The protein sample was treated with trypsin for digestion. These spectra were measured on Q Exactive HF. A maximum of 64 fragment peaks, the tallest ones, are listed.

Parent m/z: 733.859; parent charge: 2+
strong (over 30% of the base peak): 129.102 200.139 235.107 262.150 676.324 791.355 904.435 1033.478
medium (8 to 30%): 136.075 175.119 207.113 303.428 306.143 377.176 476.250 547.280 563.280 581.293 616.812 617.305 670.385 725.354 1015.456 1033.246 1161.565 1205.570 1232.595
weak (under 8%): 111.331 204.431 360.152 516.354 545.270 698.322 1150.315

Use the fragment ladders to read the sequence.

The neutral mass is 1465.703 Da for the 2+ precursor at m/z 733.859.

Stepping through the y ions from the C-terminus, beginning from water plus a proton (19.018):
y1 175.119: +156.101 = R
y2 262.150: +87.031 = S
y3 377.176: +115.026 = D
y4 476.250: +99.074 = V
y5 547.280: +71.030 = A
y6 676.324: +129.044 = E
y7 791.355: +115.031 = D
y8 904.435: +113.080 = L/I
y9 1033.478: +129.043 = E
y10 1161.565: +128.087 = K
y11 1232.595: +71.030 = A
Beyond the last y ion, up to the whole peptide (MH+): 234.12 = perhaps A + Y, or F + S, or H + P (order unknown)

The b series is read from the N-terminus and starts from a proton (1.007):
b2 235.107: +234.100 = perhaps A + Y, or F + S, or H + P (order unknown)
b3 306.143: +71.036 = A
b5 563.280: +257.137 = perhaps E + K, or R + T (order unknown)
b? 1205.570: +642.290 = a gap, not read here
Remaining mass between the last b ion and MH+ - H2O: 243.13 = perhaps D + K, or R + S (order unknown)

Together the steps give (234.100 Da)AKELDEAVDSR, with each open stretch written as its mass. L stands for leucine or isoleucine, which have the same mass.

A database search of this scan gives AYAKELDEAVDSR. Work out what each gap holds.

234.100 = AY (calculated 234.100)
Whole peptide: calculated 1465.705 Da, measured 1465.703.

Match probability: 99%
Assignments: immonium Y (136.075); y1 (175.119); int(AK) (200.139); a2 (207.113); b2 (235.107); y2 (262.150); b3 (306.143); y3-NH3 (360.152); y3 (377.176); y4 (476.250); b5-H2O (545.270); y5 (547.280); b5 (563.280); y10^2+ (581.293); y11^2+ (616.812); y6 (676.324); precursor-NH3^2+ (725.354); y7 (791.355); y8 (904.435); y9-H2O (1015.456); y9 (1033.478); y10 (1161.565); b11 (1205.570); y11 (1232.595)